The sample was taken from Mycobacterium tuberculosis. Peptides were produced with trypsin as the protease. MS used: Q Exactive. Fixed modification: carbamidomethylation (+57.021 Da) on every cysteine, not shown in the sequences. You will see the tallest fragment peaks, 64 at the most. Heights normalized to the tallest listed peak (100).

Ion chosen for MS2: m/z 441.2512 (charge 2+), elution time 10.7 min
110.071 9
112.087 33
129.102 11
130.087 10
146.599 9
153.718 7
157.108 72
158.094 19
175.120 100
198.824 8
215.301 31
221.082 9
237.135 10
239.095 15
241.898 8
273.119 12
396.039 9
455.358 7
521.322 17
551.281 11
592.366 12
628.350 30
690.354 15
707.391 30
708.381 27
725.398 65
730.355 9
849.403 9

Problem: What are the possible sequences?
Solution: RPPVAADR (0.99)

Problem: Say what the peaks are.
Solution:
175.120,y_1
157.108,y_1-H2O
725.398,y_7
112.087,immonium R-NH3
707.391,b_7
628.350,y_6
708.381,y_7-NH3
158.094,y_1-NH3
521.322,b_5
690.354,b_7-NH3
273.119,y_2-NH3
592.366,b_6
237.135,b_2-NH3

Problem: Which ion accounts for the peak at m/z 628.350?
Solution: Ion y_6 is the peak at m/z 628.350: the last 6 residues (PVAADR), charge 1+.

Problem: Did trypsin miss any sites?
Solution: No.

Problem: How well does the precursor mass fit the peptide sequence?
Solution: The calculated m/z comes out at 441.2512, for an error of -0.1 ppm.

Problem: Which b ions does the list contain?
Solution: b5, b6 and b7.